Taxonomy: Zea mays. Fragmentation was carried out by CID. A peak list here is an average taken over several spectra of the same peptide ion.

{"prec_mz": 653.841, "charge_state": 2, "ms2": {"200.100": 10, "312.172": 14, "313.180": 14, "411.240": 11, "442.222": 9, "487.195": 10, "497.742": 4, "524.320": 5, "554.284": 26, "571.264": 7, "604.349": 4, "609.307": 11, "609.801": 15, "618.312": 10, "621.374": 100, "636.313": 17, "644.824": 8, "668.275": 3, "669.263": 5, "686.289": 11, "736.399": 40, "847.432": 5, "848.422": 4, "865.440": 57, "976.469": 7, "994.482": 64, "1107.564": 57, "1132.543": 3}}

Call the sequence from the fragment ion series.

The 2+ precursor ion, m/z 653.841, has neutral mass 1305.667 Da.

For the y series, read from the C-terminus and start from water plus a proton (19.018):
y2 312.172: +293.154 = a gap that could be H + R
y3 411.240: +99.068 = V
y4 524.320: +113.080 = L/I
y5 621.374: +97.054 = P
y6 736.399: +115.025 = D
y7 865.440: +129.041 = E
y8 994.482: +129.042 = E
y9 1107.564: +113.082 = L/I
Whole peptide (MH+) minus the last y ion: 199.11 = a gap that could be A + Q

Start at 1.007 (a proton) and follow the b series from the N-terminus:
b2 200.100: +199.093 = a gap that could be A + Q
b3 313.180: +113.080 = L/I
b4 442.222: +129.042 = E
b5 571.264: +129.042 = E
b6 686.289: +115.025 = D
b 1132.543: +446.254 = a gap that this step does not resolve
How far from the last b ion to MH+ minus water? 156.12 = R

The complement of y 312.172 lies 137.03 from b 1132.543: H

Reading, N- to C-terminus: <199.093>LEEDPLVHR (unresolved stretches are given as masses). L is written for L/I.

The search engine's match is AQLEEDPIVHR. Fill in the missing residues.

- AQ: calculated 199.096, observed 199.093
The whole peptide comes to 1305.668 Da, against 1305.667 measured.

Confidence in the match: high, 99%
Assignments:
* 621.37 = y5
* 994.48 = y8
* 1107.56 = y9
* 865.44 = y7
* 736.40 = y6
* 554.28 = y9++
* 609.80 = y10-NH3++
* 313.18 = b3
* 312.17 = y2
* 411.24 = y3
* 686.29 = b6
* 609.31 = y10-H2O++
* 200.10 = b2
* 618.31 = y10++
* 487.20 = internal-LEED
* 442.22 = b4
* 644.82 = p-H2O++
* 571.26 = b5
* 976.47 = y8-H2O
* 847.43 = y7-H2O
* 524.32 = y4
* 669.26 = b6-NH3
* 604.35 = y5-NH3
* 497.74 = y8++
* 848.42 = y7-H2O M+1
* 668.28 = b6-H2O
* 1132.54 = b10